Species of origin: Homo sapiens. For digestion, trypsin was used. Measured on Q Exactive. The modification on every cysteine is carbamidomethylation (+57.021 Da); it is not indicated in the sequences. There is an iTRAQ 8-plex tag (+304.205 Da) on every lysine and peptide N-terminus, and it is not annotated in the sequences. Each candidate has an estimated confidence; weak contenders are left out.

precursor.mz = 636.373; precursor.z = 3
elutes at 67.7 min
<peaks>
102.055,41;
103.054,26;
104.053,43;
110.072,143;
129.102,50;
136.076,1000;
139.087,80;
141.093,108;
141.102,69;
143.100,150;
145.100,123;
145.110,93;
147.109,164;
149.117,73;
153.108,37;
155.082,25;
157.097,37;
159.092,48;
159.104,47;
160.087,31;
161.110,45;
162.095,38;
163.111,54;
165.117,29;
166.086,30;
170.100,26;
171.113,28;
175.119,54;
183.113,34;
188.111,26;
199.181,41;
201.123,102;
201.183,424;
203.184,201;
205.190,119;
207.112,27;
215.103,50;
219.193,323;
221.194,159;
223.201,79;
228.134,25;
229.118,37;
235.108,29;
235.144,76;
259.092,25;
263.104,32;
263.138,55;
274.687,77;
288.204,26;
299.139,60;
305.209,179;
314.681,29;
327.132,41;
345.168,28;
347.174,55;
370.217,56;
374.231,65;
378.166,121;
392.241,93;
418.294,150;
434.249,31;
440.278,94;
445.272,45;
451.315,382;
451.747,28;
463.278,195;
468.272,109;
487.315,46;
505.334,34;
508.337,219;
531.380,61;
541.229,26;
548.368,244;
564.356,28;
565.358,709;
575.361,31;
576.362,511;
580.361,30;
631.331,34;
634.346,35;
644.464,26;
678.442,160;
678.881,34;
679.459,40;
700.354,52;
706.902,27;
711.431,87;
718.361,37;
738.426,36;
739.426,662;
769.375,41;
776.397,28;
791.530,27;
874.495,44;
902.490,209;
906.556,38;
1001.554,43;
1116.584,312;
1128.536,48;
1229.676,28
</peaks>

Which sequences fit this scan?
SALYYVDLIGGK - 99%

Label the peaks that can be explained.
m/z 136.076: Imm-Y
m/z 171.113: int. IG
m/z 201.123: int. DL-CO
m/z 215.103: int. VD
m/z 228.134: int. IGG
m/z 229.118: int. DL
m/z 235.144: int. YV-CO
m/z 263.138: int. YV
m/z 299.139: int. YY-CO
m/z 305.209: whole tag
m/z 327.132: int. YY
m/z 378.166: int. YVD
m/z 392.241: b1+
m/z 445.272: b2-H2O+
m/z 451.315: y1+
m/z 463.278: b2+
m/z 508.337: y2+
m/z 541.229: int. YYVD
m/z 548.368: a3+
m/z 565.358: y3+
m/z 576.362: b3+
m/z 678.442: y4+
m/z 711.431: a4+
m/z 739.426: b4+
m/z 791.530: y5+
m/z 874.495: a5+
m/z 902.490: b5+
m/z 906.556: y6+
m/z 1001.554: b6+
m/z 1116.584: b7+
m/z 1229.676: b8+

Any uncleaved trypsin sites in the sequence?
No, none.

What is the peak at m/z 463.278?
That's b2+ at m/z 463.278, in other words the first 2 residues (SA), charge 1+.

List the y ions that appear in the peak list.
y1, y2, y3, y4, y5 and y6.